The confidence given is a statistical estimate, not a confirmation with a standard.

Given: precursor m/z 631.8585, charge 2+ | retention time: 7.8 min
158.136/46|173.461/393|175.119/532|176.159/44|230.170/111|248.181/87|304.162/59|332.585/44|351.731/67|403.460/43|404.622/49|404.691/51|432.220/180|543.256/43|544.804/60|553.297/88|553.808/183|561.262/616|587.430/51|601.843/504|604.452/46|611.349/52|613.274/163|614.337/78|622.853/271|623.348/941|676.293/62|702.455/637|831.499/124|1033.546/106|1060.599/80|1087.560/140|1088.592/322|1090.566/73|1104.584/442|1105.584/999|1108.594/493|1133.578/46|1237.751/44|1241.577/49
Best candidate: (+229.16)-K(+229.16)DEAGER
Est. probability: 98%
Molecular formula: C47[13C]8H93N13[15N]2O18 | Precursor error: -0.6 ppm | From protein: Polyamine-modulated factor 1-binding protein 1 (PMFBP1, Q8TBY8) | Protein positions: 2-8 | Taxon: Homo sapiens | Residues whose order the peaks leave open: A4-G5
Identified fragments:
ion	m/z
y1	175.119
y2	304.162
y4	432.220
y5	561.262
y6	676.293
b1	587.430
b2	702.455
b3	831.499
b6	1088.592
b6++	544.804
y5-H2O	543.256
a6	1060.599
precursor-H2O++	622.853
precursor-NH3++	623.348
tag ion	230.170

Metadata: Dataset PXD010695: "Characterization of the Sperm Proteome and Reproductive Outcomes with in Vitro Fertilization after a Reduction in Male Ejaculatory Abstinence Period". The origin of the sample is Homo sapiens. The sample: material: sperm from semen; clinical group: normal. Cleaved with trypsin. Acquired on Orbitrap Fusion with HCD.